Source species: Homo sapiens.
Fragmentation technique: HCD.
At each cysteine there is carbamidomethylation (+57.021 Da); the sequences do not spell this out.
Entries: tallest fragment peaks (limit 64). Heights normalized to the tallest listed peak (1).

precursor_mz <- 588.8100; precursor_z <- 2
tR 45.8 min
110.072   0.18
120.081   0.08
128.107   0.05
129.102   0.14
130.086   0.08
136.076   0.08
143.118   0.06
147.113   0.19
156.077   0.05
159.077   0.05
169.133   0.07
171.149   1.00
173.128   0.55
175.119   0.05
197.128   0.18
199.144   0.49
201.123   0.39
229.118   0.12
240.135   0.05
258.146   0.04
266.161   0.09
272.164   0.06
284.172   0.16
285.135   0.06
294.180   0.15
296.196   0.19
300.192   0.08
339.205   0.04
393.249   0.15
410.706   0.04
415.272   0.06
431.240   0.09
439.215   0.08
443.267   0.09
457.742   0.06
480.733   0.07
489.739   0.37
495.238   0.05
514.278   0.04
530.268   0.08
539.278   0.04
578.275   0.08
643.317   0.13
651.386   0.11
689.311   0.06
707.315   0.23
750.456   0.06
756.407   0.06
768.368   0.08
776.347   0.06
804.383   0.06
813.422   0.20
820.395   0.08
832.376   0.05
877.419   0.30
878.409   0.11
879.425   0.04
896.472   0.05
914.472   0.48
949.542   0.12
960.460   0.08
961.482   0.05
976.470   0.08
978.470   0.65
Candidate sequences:
* VVTGIEM(ox)FHK [0.99]
Modifications: oxidation on M7
Chemical formula: C53H85N13O15S
Share of listed intensity explained: 75%
Cleavages seen: 9 of 9
Protein match: Elongation factor Tu, mitochondrial (TUFM, P49411)
Protein positions: 305-314
Precursor neutral mass: 1175.605 Da
Matched peaks: y1 147.113, y2 284.172, y3 431.240, y4 578.275, y5 707.315, y6 820.395, y6²⁺ 410.706, y7 877.419, y7²⁺ 439.215, y8 978.470, y8²⁺ 489.739, y9²⁺ 539.278, b2 199.144, b3 300.192, y1-H2O 129.102, y1-NH3 130.086, y2-H2O 266.161, y4-CH4SO 514.278, y5-CH4SO 643.317, y5-H2O 689.311, y6-CH4SO 756.407, y7-CH4SO 813.422, y8-CH4SO 914.472, y8-H2O 960.460, y8-CH4SO²⁺ 457.742, y8-H2O²⁺ 480.733, y9-H2O²⁺ 530.268, b4-H2O 339.205, a2 171.149, int TG 159.077, int VT-CO 173.128, int VT 201.123, int VTG-H2O 240.135, int VTG 258.146, int FH 285.135, imm(H) 110.072, imm(F) 120.081